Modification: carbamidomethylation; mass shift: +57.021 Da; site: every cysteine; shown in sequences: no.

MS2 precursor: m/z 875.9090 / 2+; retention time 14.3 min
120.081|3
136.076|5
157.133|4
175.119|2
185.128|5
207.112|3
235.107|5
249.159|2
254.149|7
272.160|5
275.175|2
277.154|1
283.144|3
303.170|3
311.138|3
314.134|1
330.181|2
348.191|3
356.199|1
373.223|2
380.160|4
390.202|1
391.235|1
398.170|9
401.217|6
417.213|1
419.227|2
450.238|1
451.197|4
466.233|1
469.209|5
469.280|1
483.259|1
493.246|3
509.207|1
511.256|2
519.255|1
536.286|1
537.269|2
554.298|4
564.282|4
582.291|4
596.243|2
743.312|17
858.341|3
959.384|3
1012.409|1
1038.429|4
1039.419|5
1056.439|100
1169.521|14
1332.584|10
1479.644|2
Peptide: ALSFYIPTDFSSCSR
Reliability: confident
Modified residues: only the fixed ones; Formula: C78H115N19O25S; Precursor mass error: +0.1 ppm; Share of listed intensity explained: 88%; Cleavages seen: 11 of 14; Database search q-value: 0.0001; Measured neutral mass: 1749.803 Da; Order not shown by the fragments: A1-L2, S12-S14
Peak annotations: 120.081 immonium F | 136.076 immonium Y | 157.133 a2 | 175.119 y1 | 185.128 b2 | 207.112 internal SF-CO | 235.107 internal SF | 249.159 internal YI-CO | 254.149 b3-H2O | 272.160 b3 | 277.154 internal YI | 283.144 internal FY-CO | 311.138 internal FY | 314.134 internal PTD | 330.181 internal LSF-H2O | 348.191 internal LSF | 380.160 internal SFY-H2O | 391.235 a4 | 398.170 internal SFY | 401.217 b4-H2O | 419.227 b4 | 509.207 y4 | 511.256 internal LSFY | 554.298 a5 | 564.282 b5-H2O | 582.291 b5 | 596.243 y5 | 743.312 y6 | 858.341 y7 | 959.384 y8 | 1038.429 y9-H2O | 1039.419 y9-NH3 | 1056.439 y9 | 1169.521 y10 | 1332.584 y11 | 1479.644 y12

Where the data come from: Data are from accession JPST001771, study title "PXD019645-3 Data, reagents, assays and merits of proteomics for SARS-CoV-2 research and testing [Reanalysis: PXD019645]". Digestion was done with trypsin. What were the spectra measured on? Orbitrap Fusion Lumos.